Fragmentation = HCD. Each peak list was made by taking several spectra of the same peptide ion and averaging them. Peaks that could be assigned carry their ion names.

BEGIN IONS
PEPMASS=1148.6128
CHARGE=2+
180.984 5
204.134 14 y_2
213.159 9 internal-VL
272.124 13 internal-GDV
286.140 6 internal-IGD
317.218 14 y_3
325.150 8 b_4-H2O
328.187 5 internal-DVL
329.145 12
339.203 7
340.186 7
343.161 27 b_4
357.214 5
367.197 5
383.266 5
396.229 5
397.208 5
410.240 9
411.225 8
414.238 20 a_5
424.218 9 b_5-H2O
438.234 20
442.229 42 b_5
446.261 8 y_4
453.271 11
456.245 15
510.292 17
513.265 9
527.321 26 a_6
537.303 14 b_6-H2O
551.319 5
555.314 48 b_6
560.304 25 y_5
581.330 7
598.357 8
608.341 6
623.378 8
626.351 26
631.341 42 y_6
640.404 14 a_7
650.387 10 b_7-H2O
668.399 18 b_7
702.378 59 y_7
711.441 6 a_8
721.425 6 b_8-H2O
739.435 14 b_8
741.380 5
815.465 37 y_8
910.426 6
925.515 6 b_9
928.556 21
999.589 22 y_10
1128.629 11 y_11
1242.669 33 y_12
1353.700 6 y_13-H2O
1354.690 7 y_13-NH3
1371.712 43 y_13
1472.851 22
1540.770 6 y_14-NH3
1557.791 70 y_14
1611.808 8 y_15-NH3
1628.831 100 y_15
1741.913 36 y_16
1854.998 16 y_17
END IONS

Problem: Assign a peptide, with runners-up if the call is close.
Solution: GIGDVLIAWENEALLAANELGK
Conf.: confident, 99%

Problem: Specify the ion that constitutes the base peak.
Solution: m/z 1628.831: y_15, the last 15 residues (AWENEALLAANELGK), charge 1+.

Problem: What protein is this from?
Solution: Sulfate-binding protein (sbp, P0AG78), residues 203 to 224.

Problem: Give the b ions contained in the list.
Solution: b4, b5, b6, b7, b8 and b9.

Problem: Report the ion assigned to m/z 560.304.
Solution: What appears at m/z 560.304 is y_5, namely the last 5 residues (NELGK), charge 1+.